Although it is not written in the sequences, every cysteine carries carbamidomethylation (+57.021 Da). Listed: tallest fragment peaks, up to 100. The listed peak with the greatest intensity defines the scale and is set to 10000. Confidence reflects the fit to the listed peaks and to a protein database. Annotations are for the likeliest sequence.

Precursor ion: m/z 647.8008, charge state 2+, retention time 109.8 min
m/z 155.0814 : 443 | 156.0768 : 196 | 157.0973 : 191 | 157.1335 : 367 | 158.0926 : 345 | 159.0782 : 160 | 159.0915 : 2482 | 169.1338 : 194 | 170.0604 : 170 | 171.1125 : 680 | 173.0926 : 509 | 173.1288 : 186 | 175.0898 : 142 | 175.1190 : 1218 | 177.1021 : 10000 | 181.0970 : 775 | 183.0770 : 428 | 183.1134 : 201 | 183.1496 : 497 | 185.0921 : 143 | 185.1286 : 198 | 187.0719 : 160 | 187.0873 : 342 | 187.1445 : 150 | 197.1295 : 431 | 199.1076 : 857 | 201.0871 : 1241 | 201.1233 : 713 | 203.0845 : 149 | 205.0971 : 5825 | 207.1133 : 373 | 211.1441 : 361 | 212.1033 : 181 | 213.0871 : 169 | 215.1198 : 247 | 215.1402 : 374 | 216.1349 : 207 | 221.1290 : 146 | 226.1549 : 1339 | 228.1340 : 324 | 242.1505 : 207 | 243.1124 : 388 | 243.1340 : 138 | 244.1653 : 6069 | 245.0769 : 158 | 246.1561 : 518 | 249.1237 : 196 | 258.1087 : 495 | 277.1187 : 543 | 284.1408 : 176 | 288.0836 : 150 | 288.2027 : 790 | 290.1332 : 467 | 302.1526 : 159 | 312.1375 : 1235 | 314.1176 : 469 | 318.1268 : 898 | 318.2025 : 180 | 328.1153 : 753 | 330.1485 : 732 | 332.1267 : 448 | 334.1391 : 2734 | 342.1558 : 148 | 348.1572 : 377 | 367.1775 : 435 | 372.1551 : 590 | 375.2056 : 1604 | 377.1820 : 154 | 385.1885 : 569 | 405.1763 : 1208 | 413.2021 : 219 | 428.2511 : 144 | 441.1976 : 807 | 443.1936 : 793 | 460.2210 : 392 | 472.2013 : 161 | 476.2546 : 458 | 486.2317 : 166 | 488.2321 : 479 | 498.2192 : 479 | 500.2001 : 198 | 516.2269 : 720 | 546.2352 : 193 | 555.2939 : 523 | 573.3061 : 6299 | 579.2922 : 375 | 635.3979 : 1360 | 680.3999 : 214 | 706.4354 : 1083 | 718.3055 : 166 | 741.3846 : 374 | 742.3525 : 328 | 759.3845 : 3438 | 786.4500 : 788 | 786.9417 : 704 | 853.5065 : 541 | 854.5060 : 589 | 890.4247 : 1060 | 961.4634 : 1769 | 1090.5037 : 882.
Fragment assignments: 244.17 y2 +PK | 375.21 y3 +M | 476.25 y4 +T | 573.31 y5 +P | 759.38 y6 +W | 890.42 y7 +M | 961.46 y8 +A | 1090.50 y9 +E | 205.10 b2 +GF | 334.14 b3 +E | 405.18 b4 +A | 226.15 y2-18 | 555.29 y5-18 | 742.35 y6-17 | 187.09 b2-18 | 177.10 a2 | 377.18 a4 | 171.11 internal PT-28 | 173.09 internal EA-28 | 175.09 internal AM-28 | 181.10 internal PT-18 | 183.08 internal EA-18 | 199.11 internal PT | 201.09 internal EA | 203.08 internal AM | 249.12 internal FE-28 | 277.12 internal FE | 284.14 internal WP | 290.13 internal MW-28 | 312.14 internal PTM-18 | 314.12 internal EAM-18 | 318.13 internal MW | 330.15 internal PTM | 332.13 internal EAM | 348.16 internal FEA | 367.18 internal WPT-18 | 385.19 internal WPT | 516.23 internal MWPT | 159.09 imm(W)
Best match: GFEAMWPTMPK, probability 99%
Modified residues: none; Molecular formula: C60H87N13O15S2; Precursor error: -1.2 ppm; Bonds covered: 8 of 10; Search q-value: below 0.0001; Protein match: 4-carboxymuconolactone decarboxylase, putative (SPO2768, Q5LPT1)

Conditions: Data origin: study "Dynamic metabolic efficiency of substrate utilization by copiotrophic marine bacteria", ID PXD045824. Species listed for the study: Alteromonas macleodii and Ruegeria pomeroyi DSS-3. Experimental condition: strain: DSS-3; material: cells; medium: acetate. Peptides were produced with trypsin as the protease. Tandem mass spectra were obtained on Orbitrap Fusion.